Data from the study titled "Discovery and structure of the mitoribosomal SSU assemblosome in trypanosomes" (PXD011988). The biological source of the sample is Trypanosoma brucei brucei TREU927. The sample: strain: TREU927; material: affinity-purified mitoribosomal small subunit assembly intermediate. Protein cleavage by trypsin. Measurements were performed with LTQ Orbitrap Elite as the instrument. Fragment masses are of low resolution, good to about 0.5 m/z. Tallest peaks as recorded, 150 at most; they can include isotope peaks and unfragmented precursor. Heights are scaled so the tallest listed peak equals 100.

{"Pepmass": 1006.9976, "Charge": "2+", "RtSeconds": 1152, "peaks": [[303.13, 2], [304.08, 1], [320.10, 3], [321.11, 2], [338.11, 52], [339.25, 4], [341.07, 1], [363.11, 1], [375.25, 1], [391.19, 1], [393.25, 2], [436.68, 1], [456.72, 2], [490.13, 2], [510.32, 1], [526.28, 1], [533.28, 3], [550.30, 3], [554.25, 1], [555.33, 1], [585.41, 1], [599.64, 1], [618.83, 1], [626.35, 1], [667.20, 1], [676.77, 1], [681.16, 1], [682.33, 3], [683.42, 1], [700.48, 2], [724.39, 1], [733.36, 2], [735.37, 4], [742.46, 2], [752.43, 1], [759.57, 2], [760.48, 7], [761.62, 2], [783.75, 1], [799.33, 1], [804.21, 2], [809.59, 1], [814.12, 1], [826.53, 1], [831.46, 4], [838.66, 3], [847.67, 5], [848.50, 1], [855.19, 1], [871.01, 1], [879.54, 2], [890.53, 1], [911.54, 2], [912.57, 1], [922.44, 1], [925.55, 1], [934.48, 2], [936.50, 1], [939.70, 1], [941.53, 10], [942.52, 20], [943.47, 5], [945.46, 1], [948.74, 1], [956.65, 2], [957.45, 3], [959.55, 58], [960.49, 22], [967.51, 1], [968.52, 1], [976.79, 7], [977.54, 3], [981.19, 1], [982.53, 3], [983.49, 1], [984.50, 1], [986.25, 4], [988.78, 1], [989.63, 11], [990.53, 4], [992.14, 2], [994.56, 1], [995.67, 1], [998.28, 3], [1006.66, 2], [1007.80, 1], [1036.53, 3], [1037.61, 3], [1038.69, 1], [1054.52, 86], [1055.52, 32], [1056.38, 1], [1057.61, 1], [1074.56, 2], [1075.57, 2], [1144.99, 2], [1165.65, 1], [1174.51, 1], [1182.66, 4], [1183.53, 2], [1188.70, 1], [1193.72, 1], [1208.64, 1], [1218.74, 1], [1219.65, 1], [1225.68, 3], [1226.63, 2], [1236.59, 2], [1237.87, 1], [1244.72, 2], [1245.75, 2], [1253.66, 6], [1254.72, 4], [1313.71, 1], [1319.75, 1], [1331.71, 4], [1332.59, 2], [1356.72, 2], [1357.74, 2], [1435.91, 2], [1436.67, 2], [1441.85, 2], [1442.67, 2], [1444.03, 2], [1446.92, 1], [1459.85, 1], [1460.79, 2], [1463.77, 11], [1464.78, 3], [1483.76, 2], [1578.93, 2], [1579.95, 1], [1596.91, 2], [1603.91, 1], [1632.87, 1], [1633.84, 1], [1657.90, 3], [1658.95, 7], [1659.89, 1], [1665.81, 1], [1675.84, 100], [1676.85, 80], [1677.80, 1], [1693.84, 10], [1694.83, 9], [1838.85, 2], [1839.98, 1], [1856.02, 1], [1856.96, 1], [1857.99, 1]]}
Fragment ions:
m/z 1675.84: b15+
m/z 1054.52: b9+
m/z 1676.85: b15+ M+1
m/z 959.55: y8+
m/z 338.11: y2+
m/z 1055.52: b9+ M+1
m/z 960.49: y8+ M+1
m/z 942.52: y8-NH3+
m/z 1463.77: b13+
m/z 941.53: y8-H2O+
m/z 1693.84: y15+
m/z 1694.83: y15+ M+1
m/z 760.48: y6+
m/z 1658.95: b15-NH3+
m/z 1253.66: b11+
m/z 943.47: y8-NH3+ M+1
m/z 847.67: y15++
m/z 1254.72: b11+ M+1
m/z 1331.71: y12+
m/z 831.46: y7+
m/z 1182.66: b10+
m/z 682.33: b5+
m/z 1036.53: b9-H2O+
m/z 1225.68: a11+
m/z 1464.78: b13+ M+1
m/z 1657.90: b15-H2O+
m/z 533.28: y4-NH3+
m/z 550.30: y4+
m/z 911.54: a8+
m/z 1442.67: y13-NH3+
m/z 1183.53: b10+ M+1
m/z 761.62: y6+ M+1
m/z 1659.89: b15-NH3+ M+1
m/z 683.42: b5+ M+1
Match: YRPHQSGIDQAPLPDYR
Chance of being right: 99%
Modified residues: none
Elemental formula: C89H133N27O27
Monoisotopic mass: 2011.9864 Da
Precursor mass error: -2.9 ppm
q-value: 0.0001
Taxon: Trypanosoma brucei
Measured neutral mass: 2011.981 Da
Order not shown by the fragments: Y1-R2, P3-Q5, S6-D9, P12-L13, P14-D15, Y16-R17